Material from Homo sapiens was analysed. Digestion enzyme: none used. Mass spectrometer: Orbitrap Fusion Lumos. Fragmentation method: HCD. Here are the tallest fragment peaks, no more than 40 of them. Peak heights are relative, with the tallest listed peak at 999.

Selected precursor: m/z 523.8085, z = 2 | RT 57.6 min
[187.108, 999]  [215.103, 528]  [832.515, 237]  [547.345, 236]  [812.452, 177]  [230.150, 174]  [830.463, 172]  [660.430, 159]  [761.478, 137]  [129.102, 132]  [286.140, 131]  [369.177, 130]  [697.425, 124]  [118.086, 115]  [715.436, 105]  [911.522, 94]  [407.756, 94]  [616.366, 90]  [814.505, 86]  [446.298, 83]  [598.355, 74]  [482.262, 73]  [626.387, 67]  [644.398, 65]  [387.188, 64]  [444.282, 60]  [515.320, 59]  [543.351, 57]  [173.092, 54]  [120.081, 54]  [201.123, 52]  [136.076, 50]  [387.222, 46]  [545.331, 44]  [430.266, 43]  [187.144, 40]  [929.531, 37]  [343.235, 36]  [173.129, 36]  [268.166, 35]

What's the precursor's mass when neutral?
1045.602 Da, where the mass equals 2 times (m/z − 1.00728).

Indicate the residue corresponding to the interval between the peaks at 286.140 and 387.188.
A residue mass of 101.048, that of threonine (T), matches the observed gap of 101.048.

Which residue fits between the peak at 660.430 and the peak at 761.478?
The step is 101.048; threonine (T) has residue mass 101.048 and matches it.

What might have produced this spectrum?
DVATITKTVV (prob. 99%)

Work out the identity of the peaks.
a2 = 187.108, b2 = 215.103, y8 = 832.515, y5 = 547.345, b8-H2O = 812.452, int. TK = 230.150, b8 = 830.463, y6 = 660.430, y7 = 761.478, b3 = 286.140, b4-H2O = 369.177, y1 = 118.086, b9-H2O = 911.522, y8-H2O 2+ = 407.756, y8-H2O = 814.505, y4 = 446.298, b5-H2O = 482.262, b4 = 387.188, int. TITK = 444.282, int. AT = 173.092, int. TV = 201.123, int. ATIT = 387.222, int. TKTV = 430.266, b9 = 929.531, int. ITK = 343.235, int. TV-CO = 173.129